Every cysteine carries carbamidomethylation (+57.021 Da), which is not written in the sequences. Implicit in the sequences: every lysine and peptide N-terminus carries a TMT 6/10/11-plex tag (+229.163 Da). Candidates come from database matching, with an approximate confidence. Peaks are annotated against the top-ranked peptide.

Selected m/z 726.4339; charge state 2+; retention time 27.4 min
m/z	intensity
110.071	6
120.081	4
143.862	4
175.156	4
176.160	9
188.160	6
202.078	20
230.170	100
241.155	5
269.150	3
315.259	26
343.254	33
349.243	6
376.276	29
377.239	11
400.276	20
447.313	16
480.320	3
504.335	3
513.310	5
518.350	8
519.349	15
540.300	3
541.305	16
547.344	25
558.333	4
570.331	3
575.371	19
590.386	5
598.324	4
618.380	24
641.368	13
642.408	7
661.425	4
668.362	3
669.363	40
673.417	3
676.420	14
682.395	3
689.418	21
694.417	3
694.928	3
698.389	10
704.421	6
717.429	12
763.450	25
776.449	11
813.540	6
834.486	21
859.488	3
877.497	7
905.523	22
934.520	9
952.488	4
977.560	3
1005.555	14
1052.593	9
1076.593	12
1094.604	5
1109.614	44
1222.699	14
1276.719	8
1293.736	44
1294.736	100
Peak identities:
376.276,y1 +K
447.313,y2 +A
518.350,y3 +A
575.371,y4 +G
676.420,y5 +T
763.450,y6 +S
834.486,y7 +A
905.523,y8 +A
1052.593,y9 +F
1109.614,y10 +G
343.254,b1 +I
400.276,b2 +G
547.344,b3 +F
618.380,b4 +A
689.418,b5 +A
776.449,b6 +S
877.497,b7 +T
934.520,b8 +G
1005.555,b9 +A
1076.593,b10 +A
859.488,b7-18
315.259,a1
519.349,a3
590.386,a4
661.425,a5
977.560,a9
717.429,p-18^2
120.081,immonium F
230.170,cleaved tag
Peptide call: IGFAASTGAAK (99%)
Formula: C60[13C]8H112N14[15N]2O18
Mass error: -1.2 ppm
Intensity explained: 59%
Cleavages seen: 10 of 10
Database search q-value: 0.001
From protein: Uncharacterized protein (EU348_10445, A0A411DMI5)
Protein positions: 337-347
Neutral mass: 1450.853 Da
Order taken from the database: none

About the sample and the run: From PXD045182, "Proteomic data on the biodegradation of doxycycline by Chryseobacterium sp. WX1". The sample was taken from Chryseobacterium sp. P567. Sample details: strain: WX1; material: cells; time: 24 h; medium: doxycycline degradation medium. Cleavage enzyme: trypsin. Spectra were recorded on Orbitrap Exploris 480 using HCD fragmentation.